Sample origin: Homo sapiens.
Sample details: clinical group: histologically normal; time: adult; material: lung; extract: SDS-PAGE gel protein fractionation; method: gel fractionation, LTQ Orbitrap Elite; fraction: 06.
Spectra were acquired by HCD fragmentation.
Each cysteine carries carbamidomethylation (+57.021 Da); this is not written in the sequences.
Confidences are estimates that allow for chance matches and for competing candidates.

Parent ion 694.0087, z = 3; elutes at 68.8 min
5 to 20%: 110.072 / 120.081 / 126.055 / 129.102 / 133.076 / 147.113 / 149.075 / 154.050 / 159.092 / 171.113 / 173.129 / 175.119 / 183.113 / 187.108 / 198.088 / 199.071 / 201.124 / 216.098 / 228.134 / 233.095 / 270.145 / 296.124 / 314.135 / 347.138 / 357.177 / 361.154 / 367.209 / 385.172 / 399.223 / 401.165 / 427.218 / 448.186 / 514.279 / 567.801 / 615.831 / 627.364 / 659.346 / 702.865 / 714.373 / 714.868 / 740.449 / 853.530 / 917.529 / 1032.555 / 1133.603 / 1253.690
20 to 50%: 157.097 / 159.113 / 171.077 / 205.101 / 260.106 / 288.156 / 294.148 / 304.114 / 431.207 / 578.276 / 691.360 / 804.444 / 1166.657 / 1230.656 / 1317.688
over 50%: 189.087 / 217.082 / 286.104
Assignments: y1 147.113, y2 294.148, y3 431.207, y4 578.276, y5 691.360, y6 804.444, y7 917.529, y8 1032.555, y9 1133.603, y10 1230.656, y10 2+ 615.831, y11 1317.688, y11 2+ 659.346, b2 217.082, b3 304.114, y1-H2O 129.102, y3-CH4SO 367.209, y4-CH4SO 514.279, y5-CH4SO 627.364, y6-CH4SO 740.449, y7-CH4SO 853.530, y10-CH4SO 1166.657, y11-CH4SO 1253.690, y12-H2O 2+ 714.373, y12-NH3 2+ 714.868, b2-H2O 199.071, b3-H2O 286.104, b4-H2O 385.172, a2 189.087, internal SV-CO 159.113, internal VT-CO 173.129, internal VT-H2O 183.113, internal SV 187.108, internal QS-H2O 198.088, internal VT 201.124, internal TM-CO 205.101, internal QS 216.098, internal TM 233.095, internal MQ 260.106, internal SVT-H2O 270.145, internal SVT 288.156, internal PTD-H2O 296.124, internal PTD 314.135, internal MQS 347.138, internal TMQ 361.154, internal SPTD 401.165, internal PTDI 427.218, internal TMQS 448.186, immonium H 110.072, immonium F 120.081
Proposed sequence: SESVTMQSPTDILLFHM(+15.99)K
P(correct): 0.99
PTMs: oxidation on M17
Mass error: +1.3 ppm
Matched intensity: 87%
Bond coverage: 13 of 17
Observed mass: 2079.004 Da
Order taken from the database: S1-E2, V4-Q7